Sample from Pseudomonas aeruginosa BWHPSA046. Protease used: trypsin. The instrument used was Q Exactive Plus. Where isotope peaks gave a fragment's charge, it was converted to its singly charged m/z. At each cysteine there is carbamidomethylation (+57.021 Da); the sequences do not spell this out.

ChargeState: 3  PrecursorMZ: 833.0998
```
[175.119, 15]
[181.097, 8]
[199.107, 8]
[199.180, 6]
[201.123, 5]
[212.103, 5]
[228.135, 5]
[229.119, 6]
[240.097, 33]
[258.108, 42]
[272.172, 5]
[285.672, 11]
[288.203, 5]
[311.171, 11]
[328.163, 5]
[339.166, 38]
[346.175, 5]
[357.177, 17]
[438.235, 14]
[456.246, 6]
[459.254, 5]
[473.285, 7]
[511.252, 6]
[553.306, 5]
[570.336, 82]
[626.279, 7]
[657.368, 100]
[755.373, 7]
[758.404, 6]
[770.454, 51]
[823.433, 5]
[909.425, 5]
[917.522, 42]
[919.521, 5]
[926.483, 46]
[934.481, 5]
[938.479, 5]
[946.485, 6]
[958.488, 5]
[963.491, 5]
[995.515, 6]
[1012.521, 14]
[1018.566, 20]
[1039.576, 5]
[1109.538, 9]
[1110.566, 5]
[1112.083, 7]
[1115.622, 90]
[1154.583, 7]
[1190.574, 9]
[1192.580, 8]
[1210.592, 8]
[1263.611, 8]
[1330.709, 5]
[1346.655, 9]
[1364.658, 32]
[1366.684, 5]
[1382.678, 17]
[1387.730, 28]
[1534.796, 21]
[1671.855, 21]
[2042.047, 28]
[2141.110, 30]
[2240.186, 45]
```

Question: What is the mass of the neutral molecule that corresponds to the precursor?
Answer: Taking the proton mass 1.00728 off the m/z and then multiplying by 3 gives 2496.278 Da.

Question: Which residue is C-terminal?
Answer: Residue: arginine (R).

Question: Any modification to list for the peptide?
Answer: The answer is no.

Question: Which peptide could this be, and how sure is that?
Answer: EQVVEQLHFGGGTPTFLSPGQLR [0.99]

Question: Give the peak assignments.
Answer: 175.119 is y1; 181.097 is int TP-H2O; 199.107 is int TP; 201.123 is int LS; 228.135 is int QV; 229.119 is int VE; 240.097 is b2-H2O; 258.108 is b2; 285.672 is y5 2+; 288.203 is y2; 328.163 is int PTF-H2O; 339.166 is b3-H2O; 346.175 is int PTF; 357.177 is b3; 438.235 is b4-H2O; 456.246 is b4; 473.285 is y4; 553.306 is y5-NH3; 570.336 is y5; 657.368 is y6; 770.454 is y7; 917.522 is y8; 963.491 is b8; 1012.521 is y19-H2O 2+; 1018.566 is y9; 1110.566 is b9; 1112.083 is y21-NH3 2+; 1115.622 is y10; 1263.611 is b12-H2O; 1330.709 is y13; 1364.658 is b13-H2O; 1382.678 is b13; 1387.730 is y14; 1534.796 is y15; 1671.855 is y16; 2042.047 is y19; 2141.110 is y20; 2240.186 is y21

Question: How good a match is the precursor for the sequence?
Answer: The m/z should be 833.0993 in theory, so the error is +0.6 ppm.

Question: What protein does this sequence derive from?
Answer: Oxygen-independent coproporphyrinogen III oxidase (hemN, P77915), residues 104 to 126.

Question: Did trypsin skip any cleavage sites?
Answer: Zero missed sites.